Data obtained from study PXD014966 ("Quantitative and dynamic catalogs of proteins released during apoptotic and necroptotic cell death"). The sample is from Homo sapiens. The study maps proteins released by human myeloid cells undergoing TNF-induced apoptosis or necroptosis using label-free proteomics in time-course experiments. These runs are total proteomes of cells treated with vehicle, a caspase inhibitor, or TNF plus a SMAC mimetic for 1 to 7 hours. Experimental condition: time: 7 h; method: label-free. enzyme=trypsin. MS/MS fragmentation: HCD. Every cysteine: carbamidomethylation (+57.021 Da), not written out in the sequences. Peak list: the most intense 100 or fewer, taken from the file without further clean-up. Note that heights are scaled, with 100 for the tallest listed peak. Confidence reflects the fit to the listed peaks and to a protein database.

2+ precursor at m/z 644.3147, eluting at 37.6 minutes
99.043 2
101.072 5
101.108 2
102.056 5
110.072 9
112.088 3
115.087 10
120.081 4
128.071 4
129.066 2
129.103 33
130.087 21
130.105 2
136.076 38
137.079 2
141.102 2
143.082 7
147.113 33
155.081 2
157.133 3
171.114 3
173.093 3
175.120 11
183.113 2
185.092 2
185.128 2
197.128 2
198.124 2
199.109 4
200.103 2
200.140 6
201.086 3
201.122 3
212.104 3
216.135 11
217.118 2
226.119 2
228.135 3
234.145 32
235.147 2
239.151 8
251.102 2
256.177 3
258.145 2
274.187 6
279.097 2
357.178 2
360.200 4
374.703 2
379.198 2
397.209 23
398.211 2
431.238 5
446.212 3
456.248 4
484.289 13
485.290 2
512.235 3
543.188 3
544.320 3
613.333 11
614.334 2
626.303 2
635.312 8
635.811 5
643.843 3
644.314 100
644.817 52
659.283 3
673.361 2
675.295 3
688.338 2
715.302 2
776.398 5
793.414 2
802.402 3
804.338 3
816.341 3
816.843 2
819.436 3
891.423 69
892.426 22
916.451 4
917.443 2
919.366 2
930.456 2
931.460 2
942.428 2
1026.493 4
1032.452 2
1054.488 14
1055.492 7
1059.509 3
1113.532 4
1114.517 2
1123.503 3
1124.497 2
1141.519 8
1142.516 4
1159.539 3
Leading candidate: VRIDEYDYSK
Confidence in the match: confident
PTMs: none
Backbone bonds with an ion: 8 of 9
Species: Homo sapiens
Neutral mass: 1286.615 Da
Fragment matches:
ion	m/z
Imm-K	101.108
Imm-E	102.056
Imm-R-NH3	112.088
y1-H2O+	129.103
y1-NH3+	130.087
y1-H2O+ 13C	130.105
Imm-Y	136.076
Imm-Y 13C	137.079
y1+	147.113
y2-H2O+	216.135
y2-NH3+	217.118
y2+	234.145
y2+ 13C	235.147
b2-NH3+	239.151
internal YS	251.102
b2+	256.177
internal YD	279.097
y3-H2O+	379.198
y3+	397.209
y3+ 13C	398.211
b7++	446.212
b4+	484.289
b4+ 13C	485.290
y4+	512.235
b5+	613.333
b5+ 13C	614.334
precursor-H2O++	635.312
precursor-H2O++ 13C	635.811
precursor++	644.314
precursor++ 13C	644.817
y5+	675.295
b6+	776.398
y6+	804.338
b7+	891.423
b7+ 13C	892.426
y7+	919.366
a8+	1026.493
y8+	1032.452
b8+	1054.488
b8+ 13C	1055.492
b9-H2O+	1123.503
b9-H2O+ 13C	1124.497
b9+	1141.519
b9+ 13C	1142.516